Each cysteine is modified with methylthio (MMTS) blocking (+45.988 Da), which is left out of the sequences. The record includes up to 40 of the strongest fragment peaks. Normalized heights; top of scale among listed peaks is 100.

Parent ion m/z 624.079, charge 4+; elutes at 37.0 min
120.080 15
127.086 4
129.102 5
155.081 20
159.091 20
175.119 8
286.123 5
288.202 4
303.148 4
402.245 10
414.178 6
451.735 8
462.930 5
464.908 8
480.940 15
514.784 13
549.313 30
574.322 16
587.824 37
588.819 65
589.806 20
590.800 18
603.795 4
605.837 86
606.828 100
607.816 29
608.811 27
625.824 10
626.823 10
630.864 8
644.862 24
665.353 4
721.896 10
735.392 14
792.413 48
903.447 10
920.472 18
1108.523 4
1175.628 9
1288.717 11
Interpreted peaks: y1 at 175.119; y2 at 288.202; y3 at 402.245; y4 at 549.313; y5 at 735.392; y6 at 792.413; y7 at 920.472; y9 at 1108.523; b9^2 at 514.784; b10 at 1175.628; b11 at 1288.717; b11^2 at 644.862; b13^2 at 721.896; y7-NH3 at 903.447; PGM internal at 286.123; PGMQ internal at 414.178; imm. F at 120.080; imm. W at 159.091
Best hit: KLIHHDQVGFIPGMQGWFNIR (prob. 0.99)
Calculated mass: 2492.2899 Da
Share of listed intensity explained: 34%
Backbone bonds with an ion: 12 of 20
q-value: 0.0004
Source protein: LINE-1 retrotransposable element ORF2 protein (O00370)
Protein's organism: Homo sapiens
Neutral mass: 2492.287 Da
Order not shown by the fragments: K1-G9

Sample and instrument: Material from Homo sapiens was analysed. The sample: material: purified full-length ORF2p protein; treatment: BS3 cross-linker. Proteolysis: trypsin. Spectra were recorded on Orbitrap Exploris 480 using HCD fragmentation.